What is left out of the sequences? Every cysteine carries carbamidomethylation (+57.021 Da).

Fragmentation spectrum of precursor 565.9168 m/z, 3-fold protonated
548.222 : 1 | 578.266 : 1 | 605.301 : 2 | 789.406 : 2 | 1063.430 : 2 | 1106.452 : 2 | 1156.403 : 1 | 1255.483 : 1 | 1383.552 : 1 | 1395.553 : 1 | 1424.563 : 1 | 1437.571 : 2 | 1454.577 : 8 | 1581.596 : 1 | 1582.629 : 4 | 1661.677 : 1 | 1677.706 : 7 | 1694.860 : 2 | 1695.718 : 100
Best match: LQAQVECSHSSQQR with a potassium ion in place of a proton (+37.956 Da) (unlocalised)
Chance of being right: 0.40
Other possibilities: another sequence or form (prob. 0.60)
Observed mass: 1694.729 Da
Peak assignments:
  605.30 y5
  1156.40 y9
  1255.48 y10
  1383.55 y11
  1437.57 y12-NH3
  1454.58 y12
  1582.63 y13
  1695.72 prec

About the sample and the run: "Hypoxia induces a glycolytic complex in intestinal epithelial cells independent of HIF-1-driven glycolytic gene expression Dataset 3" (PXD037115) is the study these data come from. Taxonomy: Homo sapiens. The sample: strain: Caco-2; material: cells. The digesting enzyme was trypsin. Acquisition was done on Q Exactive. These are deconvoluted peaks, so an ion of higher charge, the precursor included, can appear at its 1+ m/z.